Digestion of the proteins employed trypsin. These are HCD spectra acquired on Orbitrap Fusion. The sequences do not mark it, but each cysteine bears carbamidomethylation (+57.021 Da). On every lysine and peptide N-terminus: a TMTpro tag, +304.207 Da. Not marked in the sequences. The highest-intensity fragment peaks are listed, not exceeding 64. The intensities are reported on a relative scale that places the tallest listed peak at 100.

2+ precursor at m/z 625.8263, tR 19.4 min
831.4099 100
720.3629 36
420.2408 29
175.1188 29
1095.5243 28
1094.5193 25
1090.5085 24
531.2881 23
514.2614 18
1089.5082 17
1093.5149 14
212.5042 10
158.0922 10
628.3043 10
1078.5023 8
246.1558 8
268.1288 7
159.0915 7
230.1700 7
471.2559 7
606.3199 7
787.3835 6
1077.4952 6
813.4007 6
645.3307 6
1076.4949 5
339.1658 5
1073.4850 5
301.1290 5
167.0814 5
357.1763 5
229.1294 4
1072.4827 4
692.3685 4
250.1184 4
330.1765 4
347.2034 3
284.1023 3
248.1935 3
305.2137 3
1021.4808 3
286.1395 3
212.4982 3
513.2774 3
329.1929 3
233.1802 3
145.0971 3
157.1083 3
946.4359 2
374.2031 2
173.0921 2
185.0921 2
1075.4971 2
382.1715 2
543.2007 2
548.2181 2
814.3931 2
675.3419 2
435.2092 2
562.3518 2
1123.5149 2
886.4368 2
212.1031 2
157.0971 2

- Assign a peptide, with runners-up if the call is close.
  DWNPSTAR
How sure: 99%

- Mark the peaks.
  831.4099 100 [y7+]
720.3629 36 [b3+]
420.2408 29 [b1+]
175.1188 29 [y1+]
1095.5243 28 [unknown]
1094.5193 25 [unknown]
1090.5085 24 [unknown]
531.2881 23 [y5+]
514.2614 18 [y5-NH3+]
1089.5082 17 [unknown]
1093.5149 14 [unknown]
212.5042 10 [unknown]
158.0922 10 [y1-NH3+]
628.3043 10 [y6-NH3+]
1078.5023 8 [unknown]
246.1558 8 [y2+]
268.1288 7 [internal-PST-H2O]
159.0915 7 [immonium W]
230.1700 7 [unknown]
471.2559 7 [unknown]
606.3199 7 [b2+]
787.3835 6 [unknown]
1077.4952 6 [unknown]
813.4007 6 [y7-H2O+]
645.3307 6 [y6+]
1076.4949 5 [unknown]
339.1658 5 [unknown]
1073.4850 5 [unknown]
301.1290 5 [internal-WN]
167.0814 5 [internal-PS-H2O]
357.1763 5 [internal-PSTA]
229.1294 4 [y2-NH3+]
1072.4827 4 [unknown]
692.3685 4 [a3+]
250.1184 4 [unknown]
330.1765 4 [y3-NH3+]
347.2034 3 [y3+]
284.1023 3 [unknown]
248.1935 3 [unknown]
305.2137 3 [cleaved tag]
1021.4808 3 [unknown]
286.1395 3 [internal-PST]
212.4982 3 [unknown]
513.2774 3 [y5-H2O+]
329.1929 3 [y3-H2O+]
233.1802 3 [unknown]
145.0971 3 [internal-TA-CO]
157.1083 3 [y1-H2O+]
946.4359 2 [unknown]
374.2031 2 [unknown]
173.0921 2 [internal-TA]
185.0921 2 [internal-PS]
1075.4971 2 [unknown]
382.1715 2 [unknown]
543.2007 2 [unknown]
548.2181 2 [unknown]
814.3931 2 [unknown]
675.3419 2 [unknown]
435.2092 2 [unknown]
562.3518 2 [unknown]
1123.5149 2 [unknown]
886.4368 2 [b5-H2O+]
212.1031 2 [internal-NP]
157.0971 2 [internal-PS-CO]

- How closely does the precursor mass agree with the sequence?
  theoretical_mz=625.8261; error=+0.4 ppm.